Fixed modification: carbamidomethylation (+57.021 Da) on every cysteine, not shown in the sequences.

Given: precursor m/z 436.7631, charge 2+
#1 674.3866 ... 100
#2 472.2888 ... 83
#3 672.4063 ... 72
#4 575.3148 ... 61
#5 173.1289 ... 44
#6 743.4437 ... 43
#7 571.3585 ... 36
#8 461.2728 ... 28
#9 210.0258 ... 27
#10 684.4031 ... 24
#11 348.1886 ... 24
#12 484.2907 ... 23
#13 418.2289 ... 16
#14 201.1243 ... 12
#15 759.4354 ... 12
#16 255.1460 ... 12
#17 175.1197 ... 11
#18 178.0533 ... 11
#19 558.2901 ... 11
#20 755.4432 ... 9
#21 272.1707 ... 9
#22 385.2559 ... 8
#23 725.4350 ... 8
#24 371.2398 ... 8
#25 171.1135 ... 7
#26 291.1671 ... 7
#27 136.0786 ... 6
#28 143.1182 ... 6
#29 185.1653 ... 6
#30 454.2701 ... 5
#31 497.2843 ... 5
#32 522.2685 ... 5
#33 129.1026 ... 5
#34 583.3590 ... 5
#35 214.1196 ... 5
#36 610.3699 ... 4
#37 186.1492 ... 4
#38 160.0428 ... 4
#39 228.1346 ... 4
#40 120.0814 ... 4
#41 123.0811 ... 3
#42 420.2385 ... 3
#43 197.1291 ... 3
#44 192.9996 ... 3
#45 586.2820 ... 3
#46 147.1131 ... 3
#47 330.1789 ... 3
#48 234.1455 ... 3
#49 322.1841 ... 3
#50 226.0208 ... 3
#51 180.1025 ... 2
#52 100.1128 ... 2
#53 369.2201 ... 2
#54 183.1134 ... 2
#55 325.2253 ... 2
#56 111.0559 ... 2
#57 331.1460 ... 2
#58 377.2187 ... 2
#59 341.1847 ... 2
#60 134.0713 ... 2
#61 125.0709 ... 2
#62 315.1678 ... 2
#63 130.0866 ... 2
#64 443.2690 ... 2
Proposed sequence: unassigned
Observed mass: 871.512 Da

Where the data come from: The sample originates from Chlamydomonas reinhardtii. The sample: material: isolated lipid droplets; treatment: nitrogen starvation; genotype: wild type. enzyme=trypsin. Acquisition was done on Q Exactive HF.